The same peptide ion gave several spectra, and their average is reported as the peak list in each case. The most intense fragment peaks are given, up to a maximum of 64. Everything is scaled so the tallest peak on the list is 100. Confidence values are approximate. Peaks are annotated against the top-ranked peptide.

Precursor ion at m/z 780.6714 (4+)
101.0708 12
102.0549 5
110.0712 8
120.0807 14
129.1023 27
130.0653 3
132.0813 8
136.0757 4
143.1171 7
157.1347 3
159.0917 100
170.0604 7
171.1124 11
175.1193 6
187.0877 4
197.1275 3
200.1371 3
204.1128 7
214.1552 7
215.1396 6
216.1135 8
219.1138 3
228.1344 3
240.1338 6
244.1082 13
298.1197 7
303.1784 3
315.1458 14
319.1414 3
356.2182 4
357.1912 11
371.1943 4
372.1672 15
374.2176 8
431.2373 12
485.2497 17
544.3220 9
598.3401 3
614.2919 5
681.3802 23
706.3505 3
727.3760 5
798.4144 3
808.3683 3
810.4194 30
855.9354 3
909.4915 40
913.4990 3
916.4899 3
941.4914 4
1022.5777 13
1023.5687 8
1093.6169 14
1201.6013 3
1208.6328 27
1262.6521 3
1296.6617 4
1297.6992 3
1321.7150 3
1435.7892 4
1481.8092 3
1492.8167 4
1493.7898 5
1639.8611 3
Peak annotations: 175.12 -> y1 +R, 303.18 -> y2 +Q, 431.24 -> y3 +Q, 544.32 -> y4 +I, 681.38 -> y5 +H, 810.42 -> y6 +E, 909.49 -> y7 +V, 1022.58 -> y8 +I, 1093.62 -> y9 +A, 1208.63 -> y10 +D, 1321.72 -> y11 +I, 1435.79 -> y12 +N, 1492.82 -> y13 +G, 1639.86 -> y14 +F, 855.94 -> y15(2+) +A, 171.11 -> b2 +IG, 357.19 -> b3 +W, 485.25 -> b4 +Q, 598.34 -> b5 +L, 727.38 -> b6 +E, 143.12 -> a2, 200.14 -> int. NI-28, 216.11 -> int. GW-28, 219.11 -> int. AF, 228.13 -> int. NI, 244.11 -> int. GW, 315.15 -> int. WQ, 319.14 -> int. FGN, 356.22 -> int. LEL, 371.19 -> int. QLE, 372.17 -> int. GWQ, 101.07 -> immonium Q, 102.05 -> immonium E, 110.07 -> immonium H, 120.08 -> immonium F, 159.09 -> immonium W, 1023.57 -> y8 13C
Best candidate: IGWQLELAAEKGIAFGNIDAIVEHIQQR
Confidence: 0.99
Alternatives: none found
Share of listed intensity explained: 76%
Species: Escherichia coli

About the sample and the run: The sample material stems from Escherichia coli. Peptides were fragmented with HCD.